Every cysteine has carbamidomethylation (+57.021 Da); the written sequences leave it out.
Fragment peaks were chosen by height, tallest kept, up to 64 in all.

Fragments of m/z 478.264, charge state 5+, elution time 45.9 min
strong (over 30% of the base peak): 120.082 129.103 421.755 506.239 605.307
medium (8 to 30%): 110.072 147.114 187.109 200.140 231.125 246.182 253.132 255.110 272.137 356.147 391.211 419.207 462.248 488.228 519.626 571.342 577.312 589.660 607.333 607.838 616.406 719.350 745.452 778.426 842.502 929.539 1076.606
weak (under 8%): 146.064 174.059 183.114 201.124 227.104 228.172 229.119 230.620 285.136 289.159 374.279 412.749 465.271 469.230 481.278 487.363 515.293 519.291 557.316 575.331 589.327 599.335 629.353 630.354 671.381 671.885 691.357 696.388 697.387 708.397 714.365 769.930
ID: DRFSVNLDVKHFSPEELKVK (high, 99%)
PTMs: none
Theoretical neutral mass: 2386.2645 Da
Bond coverage: 17 of 19
Organism: Homo sapiens
Identified fragments: 110.07 is imm H | 120.08 is imm F | 129.10 is y(1)-H2O | 147.11 is y(1) | 187.11 is int. SV | 201.12 is int. LD-CO | 227.10 is int. PE | 228.17 is y(2)-H2O | 229.12 is int. LD | 246.18 is y(2) | 255.11 is b(2)-NH3 | 272.14 is b(2) | 285.14 is int. HF | 356.15 is int. PEE | 374.28 is y(3) | 391.21 is a(3) | 412.75 is y(7)-H2O++ | 419.21 is b(3) | 421.76 is y(7)++ | 465.27 is y(8)++ | 469.23 is int. PEEL | 487.36 is y(4) | 488.23 is b(4)-H2O | 506.24 is b(4) | 519.29 is y(13)+++ | 519.63 is y(13)+++ 13C | 577.31 is a(5) | 605.31 is b(5) | 607.33 is y(10)++ | 607.84 is y(10)++ 13C | 616.41 is y(5) | 671.38 is y(11)++ | 671.89 is y(11)++ 13C | 691.36 is a(6) | 719.35 is b(6) | 745.45 is y(6) | 778.43 is y(13)++ | 842.50 is y(7) | 929.54 is y(8) | 1076.61 is y(9)

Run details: The material is from Homo sapiens. Proteins were proteolysed with trypsin. Fragmented using HCD.